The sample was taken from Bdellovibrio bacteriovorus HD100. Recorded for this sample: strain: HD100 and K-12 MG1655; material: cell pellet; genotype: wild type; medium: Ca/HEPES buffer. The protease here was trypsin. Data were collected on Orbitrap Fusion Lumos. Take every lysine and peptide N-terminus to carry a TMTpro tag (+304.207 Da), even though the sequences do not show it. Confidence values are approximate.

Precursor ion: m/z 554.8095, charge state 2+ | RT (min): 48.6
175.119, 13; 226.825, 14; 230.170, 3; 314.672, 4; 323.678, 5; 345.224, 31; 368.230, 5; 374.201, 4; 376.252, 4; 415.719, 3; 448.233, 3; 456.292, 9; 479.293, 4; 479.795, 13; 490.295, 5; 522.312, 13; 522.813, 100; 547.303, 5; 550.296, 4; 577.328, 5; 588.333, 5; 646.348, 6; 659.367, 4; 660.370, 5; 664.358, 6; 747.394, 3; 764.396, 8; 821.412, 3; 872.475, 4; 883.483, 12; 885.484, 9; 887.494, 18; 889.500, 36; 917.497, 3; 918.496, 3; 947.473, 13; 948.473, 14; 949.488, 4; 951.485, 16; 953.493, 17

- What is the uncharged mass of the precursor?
  1107.604 Da. Working: subtract the proton mass 1.00728 from the m/z, then multiply by 2.

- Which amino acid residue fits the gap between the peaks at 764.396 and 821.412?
  The observed gap, 57.016, agrees with the residue mass of glycine (G), 57.021.

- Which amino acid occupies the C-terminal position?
  Arginine [R].

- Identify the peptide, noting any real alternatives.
  NMVDGIR
Assignment confidence: high

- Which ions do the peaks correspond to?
  175.119 [y1], 345.224 [y3], 550.296 [b2], 764.396 [b4], 821.412 [b5]

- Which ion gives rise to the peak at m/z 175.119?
  For m/z 175.119, the assignment is y1: the last residue (R), charge 1+.